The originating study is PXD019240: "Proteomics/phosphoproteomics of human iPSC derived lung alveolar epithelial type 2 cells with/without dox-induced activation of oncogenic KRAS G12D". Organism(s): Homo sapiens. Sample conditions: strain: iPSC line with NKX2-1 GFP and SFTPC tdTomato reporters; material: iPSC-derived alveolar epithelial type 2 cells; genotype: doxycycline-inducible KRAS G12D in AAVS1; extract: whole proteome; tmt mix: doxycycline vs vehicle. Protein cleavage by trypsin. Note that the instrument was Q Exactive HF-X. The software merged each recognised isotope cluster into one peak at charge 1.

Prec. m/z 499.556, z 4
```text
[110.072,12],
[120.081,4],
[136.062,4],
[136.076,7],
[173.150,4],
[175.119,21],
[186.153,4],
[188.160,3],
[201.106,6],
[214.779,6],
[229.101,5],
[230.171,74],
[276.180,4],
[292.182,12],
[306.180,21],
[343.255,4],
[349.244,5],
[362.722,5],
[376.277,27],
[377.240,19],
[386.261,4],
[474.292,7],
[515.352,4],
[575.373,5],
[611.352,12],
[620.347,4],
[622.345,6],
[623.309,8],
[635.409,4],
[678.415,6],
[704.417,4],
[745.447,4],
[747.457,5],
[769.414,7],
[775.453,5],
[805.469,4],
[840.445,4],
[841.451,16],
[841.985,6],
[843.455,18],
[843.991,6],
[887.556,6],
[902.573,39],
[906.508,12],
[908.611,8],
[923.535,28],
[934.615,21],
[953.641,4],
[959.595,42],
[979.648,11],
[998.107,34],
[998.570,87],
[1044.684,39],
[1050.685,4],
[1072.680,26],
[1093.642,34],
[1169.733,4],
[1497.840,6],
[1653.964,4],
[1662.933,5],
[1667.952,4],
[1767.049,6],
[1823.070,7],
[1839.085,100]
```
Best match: [+229.1629]-LK[+229.1629]SDGIPMYK[+229.1629]R
Confidence: 99%
Mods: a TMT 6/10/11-plex tag on the N-terminus, a TMT 6/10/11-plex tag on K2 and a TMT 6/10/11-plex tag on K10; Calculated mass: 1994.1955 Da; Matched intensity: 41%; Protein: Testin (TES, Q9UGI8)
Assigned peaks: 136.076 = immonium Y; 175.119 = y1; 230.171 = cleaved tag; 343.255 = b1; 515.352 = y2-NH3; 678.415 = y3-NH3; 902.573 = b4; 906.508 = y5-NH3; 923.535 = y5; 959.595 = b5; 998.107 = precursor(2+); 1044.684 = a6; 1072.680 = b6; 1093.642 = y7; 1169.733 = b7